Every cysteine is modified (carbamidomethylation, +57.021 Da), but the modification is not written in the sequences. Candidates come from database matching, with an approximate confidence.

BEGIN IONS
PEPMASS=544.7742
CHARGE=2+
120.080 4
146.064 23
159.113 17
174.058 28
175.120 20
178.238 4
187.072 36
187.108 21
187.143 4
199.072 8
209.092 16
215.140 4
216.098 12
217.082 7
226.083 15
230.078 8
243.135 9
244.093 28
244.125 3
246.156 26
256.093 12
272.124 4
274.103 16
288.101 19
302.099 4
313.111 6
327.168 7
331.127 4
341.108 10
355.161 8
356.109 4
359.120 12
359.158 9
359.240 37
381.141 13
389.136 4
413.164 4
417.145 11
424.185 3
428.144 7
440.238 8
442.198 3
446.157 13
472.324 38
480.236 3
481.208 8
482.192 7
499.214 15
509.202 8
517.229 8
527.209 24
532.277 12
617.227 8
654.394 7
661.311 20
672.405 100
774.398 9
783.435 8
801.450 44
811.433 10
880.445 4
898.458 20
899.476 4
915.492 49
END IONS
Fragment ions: 175.120 is y1; 246.156 is y2; 359.240 is y3; 472.324 is y4; 672.405 is y6; 801.450 is y7; 915.492 is y8; 174.058 is b1; 288.101 is b2; 417.145 is b3; 617.227 is b5; 654.394 is y6-H2O; 783.435 is y7-H2O; 898.458 is y8-NH3; 146.064 is a1; 216.098 is int NE-CO; 226.083 is int NE-H2O; 244.093 is int NE
Peptide: [Acetyl]-MNEEALLAR
Estimated confidence: 99%
Mods: acetylation on the N-terminus
Molecular formula: C45H77N13O16S
Monoisotopic mass: 1087.5332 Da
Mass error: +0.6 ppm
Intensity explained: 54%
Cleavages seen: 7 of 8
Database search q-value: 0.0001
Order not fixed by the main ion series: E4-A5

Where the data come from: The study's record names Spodoptera frugiperda and Trichoplusia ni. Sample conditions: strain: High Five; material: cells; extract: tryptic peptides, high pH reversed-phase prefractionated; method: MaxQuant Andromeda peak list, HCD FTMS. Cleavage enzyme: trypsin. Processing: isotope clusters collapsed and converted to charge 1; other peaks left as measured.